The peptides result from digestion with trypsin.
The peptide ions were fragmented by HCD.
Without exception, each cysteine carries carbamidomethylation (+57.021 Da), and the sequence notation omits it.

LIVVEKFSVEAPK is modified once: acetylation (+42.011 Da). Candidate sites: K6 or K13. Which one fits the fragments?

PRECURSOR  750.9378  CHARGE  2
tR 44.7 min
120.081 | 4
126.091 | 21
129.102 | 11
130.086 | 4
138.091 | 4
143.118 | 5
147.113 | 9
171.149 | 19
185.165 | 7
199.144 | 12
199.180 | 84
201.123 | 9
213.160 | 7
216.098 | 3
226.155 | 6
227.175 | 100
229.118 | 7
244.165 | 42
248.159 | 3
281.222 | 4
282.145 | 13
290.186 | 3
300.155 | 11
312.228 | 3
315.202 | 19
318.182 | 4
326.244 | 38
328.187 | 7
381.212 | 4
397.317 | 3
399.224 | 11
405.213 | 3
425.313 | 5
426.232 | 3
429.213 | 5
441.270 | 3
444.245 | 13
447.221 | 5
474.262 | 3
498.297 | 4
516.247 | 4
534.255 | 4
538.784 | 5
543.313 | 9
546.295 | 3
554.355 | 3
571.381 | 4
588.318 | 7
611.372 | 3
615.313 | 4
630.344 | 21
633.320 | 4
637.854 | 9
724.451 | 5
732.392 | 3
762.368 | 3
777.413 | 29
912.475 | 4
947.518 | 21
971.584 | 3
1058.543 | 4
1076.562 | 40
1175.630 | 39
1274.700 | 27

LIVVEK(ac)FSVEAPK, with K6 as the site. Putting the modification on K6 matches y2 at 244.165, y6 at 630.344 and y7 at 777.413; putting it on K13 does not.

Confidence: 90%
Interpreted peaks: 120.081 is Imm-F; 126.091 is Imm-K(ac)-NH3; 129.102 is y1-H2O; 130.086 is y1-NH3; 143.118 is Imm-K(ac); 147.113 is y1; 171.149 is int(VV-CO); 185.165 is int(IV-CO); 199.144 is int(VV); 199.180 is a2; 201.123 is int(VE-CO); 213.160 is int(IV); 226.155 is y2-H2O; 227.175 is b2; 229.118 is int(VE); 244.165 is y2; 282.145 is int(EK(ac)-H2O); 290.186 is int(K(ac)F-CO); 300.155 is int(EK(ac)); 312.228 is int(IVV); 315.202 is y3; 318.182 is int(K(ac)F); 326.244 is b3; 328.187 is int(VVE); 381.212 is int(VEK(ac)-H2O); 397.317 is a4; 399.224 is int(VEK(ac)); 405.213 is int(K(ac)FS); 425.313 is b4; 426.232 is y4-H2O; 429.213 is int(EK(ac)F-H2O); 441.270 is int(IVVE); 444.245 is y4; 447.221 is int(EK(ac)F); 474.262 is y8^2+; 534.255 is int(EK(ac)FS); 538.784 is y9^2+; 543.313 is y5; 546.295 is int(VEK(ac)F); 554.355 is b5; 588.318 is y10^2+; 630.344 is y6; 637.854 is y11^2+; 777.413 is y7; 947.518 is y8; 1058.543 is y9-H2O; 1076.562 is y9; 1175.630 is y10; 1274.700 is y11